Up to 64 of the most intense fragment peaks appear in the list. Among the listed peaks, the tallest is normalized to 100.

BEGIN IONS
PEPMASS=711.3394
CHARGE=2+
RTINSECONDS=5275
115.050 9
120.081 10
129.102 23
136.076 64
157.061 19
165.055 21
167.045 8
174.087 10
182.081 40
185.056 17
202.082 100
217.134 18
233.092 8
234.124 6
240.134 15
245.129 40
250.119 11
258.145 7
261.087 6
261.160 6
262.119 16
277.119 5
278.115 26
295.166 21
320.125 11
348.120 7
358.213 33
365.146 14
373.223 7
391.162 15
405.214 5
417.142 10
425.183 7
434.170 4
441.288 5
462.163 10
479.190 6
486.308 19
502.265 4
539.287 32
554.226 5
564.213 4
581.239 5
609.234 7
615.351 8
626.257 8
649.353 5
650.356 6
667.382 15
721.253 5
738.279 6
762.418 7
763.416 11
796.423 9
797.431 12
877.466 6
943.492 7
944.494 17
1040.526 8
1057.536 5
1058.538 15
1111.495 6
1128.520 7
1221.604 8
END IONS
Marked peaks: y1 (182.081); y2 (295.166); y4 (539.287); y5 (667.382); y6 (796.423); y7 (943.492); y8 (1057.536); b2 (202.082); b3 (365.146); b4 (479.190); b5 (626.257); y5-NH3 (650.356); b2-NH3 (185.056); b3-NH3 (348.120); b4-NH3 (462.163); b5-NH3 (609.234); b6-NH3 (738.279); a2 (174.087); internal PF-CO (217.134); internal NF-CO (234.124); internal EK-H2O (240.134); internal PF (245.129); internal NY-CO (250.119); internal EK (258.145); internal FL (261.160); internal NF (262.119); internal FE (277.119); internal NY (278.115); internal PFL (358.213); internal KPF (373.223); internal NFE (391.162); internal FEK (405.214); internal YNF (425.183); internal KPFL (486.308); internal FEKP (502.265); internal YNFE (554.226); imm(F) (120.081); imm(Y) (136.076)
Likeliest peptide: SNYNFEKPFLY (99%)
Modifications: none
Molecular formula: C69H92N14O19
Precursor mass error: -1.5 ppm
Explained intensity: 72%
Cleavages seen: 8 of 10
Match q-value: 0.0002
Neutral mass: 1420.664 Da
Specificity: one end was not made by the enzyme

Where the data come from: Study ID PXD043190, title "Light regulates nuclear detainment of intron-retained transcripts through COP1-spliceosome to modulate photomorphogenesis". The sample was taken from Arabidopsis thaliana. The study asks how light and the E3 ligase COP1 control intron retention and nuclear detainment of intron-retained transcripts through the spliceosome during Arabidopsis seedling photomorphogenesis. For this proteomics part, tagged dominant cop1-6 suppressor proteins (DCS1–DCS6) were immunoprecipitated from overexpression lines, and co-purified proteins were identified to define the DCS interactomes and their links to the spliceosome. Sample conditions: genotype: DCS2 overexpression (YFP tag); treatment: immunoprecipitation bait DCS2 (YFP tag). Enzyme used for proteolysis: trypsin. The fragmentation method was HCD, and the measurements were made on Orbitrap Fusion.